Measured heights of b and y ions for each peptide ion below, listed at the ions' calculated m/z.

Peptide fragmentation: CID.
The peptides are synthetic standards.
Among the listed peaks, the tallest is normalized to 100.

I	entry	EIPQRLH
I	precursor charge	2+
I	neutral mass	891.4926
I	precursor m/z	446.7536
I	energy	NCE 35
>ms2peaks
156.077 / 3 [y1]
243.134 / 5 [b2]
325.690 / 100 [y5++]
382.232 / 4 [y6++]
425.262 / 2 [y3]
553.320 / 2 [y4]
650.373 / 28 [y5]
737.430 / 3 [b6]
$$$$

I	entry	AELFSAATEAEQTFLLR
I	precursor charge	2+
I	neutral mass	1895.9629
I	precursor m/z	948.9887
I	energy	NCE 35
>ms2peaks
288.203 / 9 [y2]
314.171 / 5 [b3]
401.287 / 34 [y3]
461.239 / 6 [b4]
548.355 / 51 [y4]
604.320 / 3 [y10++]
619.309 / 20 [b6]
639.838 / 2 [y11++]
649.403 / 43 [y5]
690.346 / 20 [b7]
777.462 / 48 [y6]
791.393 / 17 [b8]
792.407 / 26 [y14++]
848.949 / 26 [y15++]
906.504 / 80 [y7]
913.470 / 9 [y16++]
920.436 / 66 [b9]
977.541 / 100 [y8]
991.473 / 29 [b10]
1106.584 / 60 [y9]
1120.516 / 26 [b11]
1207.632 / 89 [y10]
1248.574 / 25 [b12]
1278.669 / 48 [y11]
1349.706 / 57 [y12]
1436.738 / 18 [y13]
1496.690 / 15 [b14]
1583.806 / 3 [y14]
1609.774 / 15 [b15]
1722.859 / 20 [b16]
$$$$

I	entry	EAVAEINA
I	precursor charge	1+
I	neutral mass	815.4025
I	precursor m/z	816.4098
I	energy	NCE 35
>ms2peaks
300.155 / 7 [b3]
317.182 / 4 [y3]
371.193 / 5 [b4]
446.225 / 6 [y4]
500.235 / 35 [b5]
517.262 / 12 [y5]
613.319 / 100 [b6]
616.330 / 11 [y6]
687.367 / 1 [y7]
727.362 / 35 [b7]
$$$$

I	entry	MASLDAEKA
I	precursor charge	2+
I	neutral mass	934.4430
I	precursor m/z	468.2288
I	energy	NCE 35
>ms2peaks
203.085 / 32 [b2]
218.150 / 7 [y2]
290.117 / 5 [b3]
347.193 / 5 [y3]
367.190 / 4 [y7++]
402.709 / 4 [y8++]
403.201 / 4 [b4]
418.230 / 12 [y4]
423.705 / 32 [b8++]
518.228 / 7 [b5]
533.257 / 26 [y5]
589.265 / 4 [b6]
646.341 / 11 [y6]
718.308 / 14 [b7]
733.373 / 100 [y7]
804.410 / 26 [y8]
846.403 / 4 [b8]
$$$$

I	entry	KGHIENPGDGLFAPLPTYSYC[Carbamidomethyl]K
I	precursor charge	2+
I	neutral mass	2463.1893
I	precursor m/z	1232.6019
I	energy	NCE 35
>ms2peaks
436.267 / 4 [b4]
470.207 / 8 [y3]
557.239 / 24 [y4]
565.309 / 15 [b5]
673.826 / 4 [y11++]
679.352 / 14 [b6]
717.362 / 4 [b14++]
720.302 / 14 [y5]
730.368 / 4 [y12++]
758.879 / 6 [y13++]
773.904 / 5 [b15++]
776.405 / 7 [b7]
816.392 / 3 [y14++]
821.350 / 3 [y6]
822.431 / 7 [b16++]
833.426 / 7 [b8]
844.903 / 6 [y15++]
918.403 / 86 [y7]
948.453 / 95 [b9]
950.451 / 13 [y17++]
954.486 / 19 [b18++]
998.002 / 7 [b19++]
1005.475 / 15 [b10]
1014.972 / 13 [y18++]
1031.487 / 11 [y8]
1071.514 / 5 [y19++]
1079.534 / 15 [b20++]
1118.559 / 36 [b11]
1128.539 / 88 [y9]
1140.044 / 29 [y20++]
1159.549 / 16 [b21++]
1168.554 / 100 [y21++]
1199.577 / 72 [y10]
1265.627 / 29 [b12]
1336.664 / 98 [b13]
1346.645 / 15 [y11]
1433.717 / 9 [b14]
1459.729 / 10 [y12]
1516.750 / 87 [y13]
1546.801 / 50 [b15]
1631.777 / 6 [y14]
1643.854 / 3 [b16]
1688.799 / 3 [y15]
1744.902 / 7 [b17]
1785.852 / 36 [y16]
1899.895 / 13 [y17]
1907.965 / 17 [b18]
1994.997 / 8 [b19]
$$$$

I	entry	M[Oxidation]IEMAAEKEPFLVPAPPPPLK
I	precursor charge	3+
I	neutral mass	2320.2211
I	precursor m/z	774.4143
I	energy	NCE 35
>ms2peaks
261.127 / 1 [b2]
324.708 / 4 [y6++]
357.250 / 2 [y3]
390.169 / 2 [b3]
408.753 / 16 [y8++]
454.302 / 5 [y4]
458.287 / 3 [y9++]
460.714 / 1 [b8++]
514.829 / 2 [y10++]
525.236 / 1 [b9++]
551.355 / 1 [y5]
573.762 / 2 [b10++]
588.363 / 2 [y11++]
592.247 / 5 [b5]
636.889 / 2 [y12++]
647.296 / 2 [b11++]
648.408 / 11 [y6]
663.284 / 2 [b6]
701.411 / 5 [y13++]
703.838 / 18 [b12++]
719.445 / 3 [y7]
753.373 / 100 [b13++]
765.458 / 33 [y14++]
792.327 / 3 [b7]
801.899 / 3 [b14++]
816.498 / 61 [y8]
829.979 / 1 [y15++]
837.417 / 6 [b15++]
865.498 / 3 [y16++]
885.944 / 2 [b16++]
915.566 / 3 [y9]
966.537 / 1 [y18++]
1028.650 / 2 [y10]
1031.058 / 3 [y19++]
1049.464 / 2 [b9]
1087.600 / 2 [y20++]
1175.719 / 1 [y11]
1272.771 / 1 [y12]
1401.814 / 1 [y13]
1406.669 / 1 [b12]
1505.738 / 8 [b13]
$$$$

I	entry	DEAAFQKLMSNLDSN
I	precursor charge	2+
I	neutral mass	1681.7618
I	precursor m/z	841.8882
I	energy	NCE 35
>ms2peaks
245.077 / 3 [b2]
316.114 / 8 [b3]
335.120 / 7 [y3]
387.151 / 7 [b4]
395.690 / 1 [b7++]
448.204 / 9 [y4]
452.232 / 1 [b8++]
511.253 / 1 [y9++]
534.219 / 12 [b5]
561.268 / 5 [b10++]
562.247 / 20 [y5]
575.282 / 2 [y10++]
618.290 / 2 [b11++]
648.816 / 8 [y11++]
649.279 / 57 [y6]
662.278 / 18 [b6]
674.832 / 9 [b12++]
684.335 / 7 [y12++]
719.853 / 21 [y13++]
732.345 / 17 [b13++]
775.861 / 85 [b14++]
780.319 / 28 [y7]
784.375 / 43 [y14++]
790.373 / 15 [b7]
893.403 / 10 [y8]
903.457 / 30 [b8]
1021.498 / 14 [y9]
1034.498 / 100 [b9]
1121.530 / 27 [b10]
1149.557 / 9 [y10]
1235.573 / 17 [b11]
1296.625 / 12 [y11]
1348.657 / 25 [b12]
1367.662 / 4 [y12]
1438.699 / 2 [y13]
1463.683 / 13 [b13]
1550.716 / 1 [b14]
$$$$

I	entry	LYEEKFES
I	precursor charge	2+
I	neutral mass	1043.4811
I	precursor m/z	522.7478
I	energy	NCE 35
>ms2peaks
235.092 / 9 [y2]
277.155 / 39 [b2]
382.161 / 2 [y3]
406.197 / 9 [b3]
466.206 / 6 [y7++]
470.227 / 27 [b7++]
510.256 / 7 [y4]
535.240 / 5 [b4]
639.298 / 21 [y5]
663.335 / 7 [b5]
768.341 / 100 [y6]
810.403 / 5 [b6]
931.404 / 7 [y7]
939.446 / 16 [b7]
$$$$

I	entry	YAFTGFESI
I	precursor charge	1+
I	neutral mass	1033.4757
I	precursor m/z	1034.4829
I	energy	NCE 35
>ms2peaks
348.177 / 3 [y3]
483.224 / 6 [b4]
495.245 / 8 [y4]
540.245 / 11 [b5]
552.266 / 11 [y5]
653.314 / 54 [y6]
687.314 / 51 [b6]
800.383 / 85 [y7]
816.356 / 100 [b7]
871.420 / 8 [y8]
903.388 / 86 [b8]
$$$$

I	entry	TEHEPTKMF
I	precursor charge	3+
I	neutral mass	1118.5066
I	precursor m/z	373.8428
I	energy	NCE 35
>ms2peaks
166.086 / 11 [y1]
231.098 / 2 [b2]
249.103 / 5 [b4++]
297.127 / 3 [y2]
297.630 / 2 [b5++]
312.165 / 12 [y5++]
348.153 / 1 [b6++]
368.156 / 100 [b3]
412.201 / 1 [b7++]
425.222 / 2 [y3]
445.215 / 7 [y7++]
477.721 / 16 [b8++]
497.199 / 3 [b4]
509.737 / 15 [y8++]
526.269 / 2 [y4]
623.322 / 5 [y5]
$$$$

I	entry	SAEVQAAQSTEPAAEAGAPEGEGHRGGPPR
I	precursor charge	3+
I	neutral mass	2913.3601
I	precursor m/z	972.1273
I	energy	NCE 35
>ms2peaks
288.119 / 2 [b3]
369.224 / 3 [y3]
387.187 / 5 [b4]
417.228 / 2 [y8++]
483.267 / 1 [y5]
510.260 / 4 [y10++]
515.246 / 4 [b5]
586.283 / 6 [b6]
623.308 / 12 [y12++]
639.369 / 6 [y6]
657.320 / 9 [b7]
658.826 / 4 [y13++]
687.337 / 8 [y14++]
722.856 / 14 [y15++]
785.379 / 8 [b8]
787.377 / 8 [y16++]
822.896 / 6 [y17++]
833.449 / 2 [y8]
858.414 / 2 [y18++]
872.411 / 7 [b9]
906.940 / 83 [y19++]
962.492 / 6 [y9]
1019.513 / 2 [y10]
1021.986 / 51 [y21++]
1065.502 / 100 [y22++]
1102.501 / 4 [b11]
1129.531 / 73 [y23++]
1148.556 / 2 [y11]
1165.049 / 99 [y24++]
1200.568 / 90 [y25++]
1216.557 / 2 [b25++]
1245.608 / 1 [y12]
1264.597 / 56 [y26++]
1270.591 / 1 [b13]
1273.579 / 2 [b27++]
1314.131 / 9 [y27++]
1341.628 / 1 [b14]
1378.653 / 1 [y28++]
1470.671 / 1 [b15]
1669.766 / 2 [b18]
$$$$

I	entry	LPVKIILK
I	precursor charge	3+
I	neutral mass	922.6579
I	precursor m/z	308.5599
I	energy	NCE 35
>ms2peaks
147.113 / 2 [y1]
211.144 / 3 [b2]
219.657 / 1 [b4++]
243.686 / 6 [y4++]
260.197 / 3 [y2]
276.199 / 2 [b5++]
307.734 / 2 [y5++]
332.741 / 1 [b6++]
357.268 / 16 [y6++]
373.281 / 5 [y3]
389.283 / 2 [b7++]
405.794 / 100 [y7++]
438.307 / 3 [b4]
486.365 / 1 [y4]
$$$$

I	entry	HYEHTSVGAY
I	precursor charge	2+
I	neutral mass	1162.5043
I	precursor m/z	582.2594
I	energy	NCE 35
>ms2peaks
182.081 / 6 [y1]
253.118 / 3 [y2]
301.130 / 4 [b2]
310.140 / 4 [y3]
334.643 / 3 [b5++]
378.159 / 6 [b6++]
409.208 / 5 [y4]
427.693 / 6 [b7++]
430.172 / 1 [b3]
456.204 / 69 [b8++]
491.723 / 100 [b9++]
496.240 / 2 [y5]
567.231 / 5 [b4]
597.288 / 2 [y6]
668.279 / 4 [b5]
734.347 / 1 [y7]
755.311 / 5 [b6]
854.379 / 12 [b7]
863.389 / 3 [y8]
911.401 / 5 [b8]
982.438 / 4 [b9]
1026.453 / 3 [y9]
$$$$

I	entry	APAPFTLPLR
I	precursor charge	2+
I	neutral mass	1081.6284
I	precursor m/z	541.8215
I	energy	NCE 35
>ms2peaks
169.097 / 10 [b2]
240.134 / 29 [b3]
288.203 / 1 [y2]
373.732 / 3 [y6++]
385.256 / 22 [y3]
422.258 / 98 [y7++]
457.777 / 67 [y8++]
484.255 / 6 [b5]
498.340 / 15 [y4]
506.303 / 26 [y9++]
585.303 / 2 [b6]
599.388 / 21 [y5]
698.387 / 8 [b7]
746.456 / 9 [y6]
843.509 / 100 [y7]
908.524 / 2 [b9]
914.546 / 23 [y8]
$$$$